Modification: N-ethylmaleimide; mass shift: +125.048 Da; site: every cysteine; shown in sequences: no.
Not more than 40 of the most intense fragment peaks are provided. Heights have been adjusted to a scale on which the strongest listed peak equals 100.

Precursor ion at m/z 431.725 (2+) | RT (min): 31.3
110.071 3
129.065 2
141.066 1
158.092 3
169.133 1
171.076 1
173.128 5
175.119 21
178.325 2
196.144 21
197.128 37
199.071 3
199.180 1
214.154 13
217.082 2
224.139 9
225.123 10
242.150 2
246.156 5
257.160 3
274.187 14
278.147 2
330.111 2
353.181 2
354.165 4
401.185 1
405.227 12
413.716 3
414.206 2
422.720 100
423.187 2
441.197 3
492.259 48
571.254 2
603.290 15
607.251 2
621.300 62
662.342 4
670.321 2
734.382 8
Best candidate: QLESMVR
Match confidence: almost certain
Other possibilities: none in contention
PTMs: none
Molecular formula: C35H63N11O12S
Calculated monoisotopic mass: 861.4378 Da
Share of listed intensity explained: 77%
Cleavages seen: 6 of 6
Peaks accounted for: y1-NH3 (158.09), y1 (175.12), ES-H2O internal (199.07), a2 (214.15), ES internal (217.08), b2-H2O (224.14), b2-NH3 (225.12), b2 (242.15), y2-NH3 (257.16), y2 (274.19), b3-H2O (353.18), b3-NH3 (354.17), y3 (405.23), precursor-H2O++ (422.72), b4-NH3 (441.20), y4 (492.26), b5-H2O (571.25), y5-H2O (603.29), y5 (621.30), b6-H2O (670.32), y6 (734.38)

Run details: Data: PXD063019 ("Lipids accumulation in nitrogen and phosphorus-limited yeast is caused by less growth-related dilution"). The study's record names Yarrowia lipolytica and Rhodotorula toruloides. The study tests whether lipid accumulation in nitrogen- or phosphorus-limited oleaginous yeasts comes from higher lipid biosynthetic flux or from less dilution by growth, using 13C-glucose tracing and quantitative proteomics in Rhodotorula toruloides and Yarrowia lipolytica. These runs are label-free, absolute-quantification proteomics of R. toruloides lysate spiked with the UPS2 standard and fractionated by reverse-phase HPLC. The sample: strain: IFO0880; material: cells; method: label-free data-dependent acquisition, Orbitrap Fusion Lumos. The protease here was trypsin. The spectra were recorded with HCD fragmentation.